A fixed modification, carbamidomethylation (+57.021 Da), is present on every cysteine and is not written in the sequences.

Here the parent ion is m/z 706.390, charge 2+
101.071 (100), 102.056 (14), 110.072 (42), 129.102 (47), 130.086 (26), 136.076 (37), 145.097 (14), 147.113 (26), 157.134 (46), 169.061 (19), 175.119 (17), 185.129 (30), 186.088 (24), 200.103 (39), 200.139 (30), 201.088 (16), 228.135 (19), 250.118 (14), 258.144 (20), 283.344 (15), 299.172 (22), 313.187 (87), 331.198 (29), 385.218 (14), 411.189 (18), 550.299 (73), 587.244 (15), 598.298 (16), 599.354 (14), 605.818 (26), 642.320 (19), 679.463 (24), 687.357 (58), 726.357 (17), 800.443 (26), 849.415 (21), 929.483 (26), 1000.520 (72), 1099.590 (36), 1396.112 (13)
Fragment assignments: y1 at 147.113, y4 at 550.299, y5 at 687.357, y6 at 800.443, y7 at 929.483, y8 at 1000.520, y9 at 1099.590, b2 at 185.129, b3 at 313.187, y1-H2O at 129.102, y1-NH3 at 130.086, y2-NH3 at 258.144, y3-H2O at 385.218, y10-NH3(2+) at 605.818, a2 at 157.134, AQ internal at 200.103, QV-CO internal at 200.139, AE internal at 201.088, QV internal at 228.135, AQV internal at 299.172, Q immonium at 101.071, E immonium at 102.056, H immonium at 110.072
Sequences that fit:
#1 LAQVAEIHFQQK (high, 99%)
Modifications: none | Chemical formula: C64H102N18O18 | Calculated monoisotopic mass: 1410.7619 Da | Bonds covered: 8 of 11 | Protein: Erlin-1 (erlin1, A0A8C4DJ37)

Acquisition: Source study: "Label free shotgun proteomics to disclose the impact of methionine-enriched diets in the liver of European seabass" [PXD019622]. The sample was prepared from Dicentrarchus labrax. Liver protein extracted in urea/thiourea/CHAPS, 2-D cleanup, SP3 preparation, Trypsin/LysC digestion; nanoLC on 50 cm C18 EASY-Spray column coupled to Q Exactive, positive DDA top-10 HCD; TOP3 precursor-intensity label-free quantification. Conditions of this sample: material: liver; time: 85 days of feeding. Protease used: trypsin. Spectra were acquired on Q Exactive.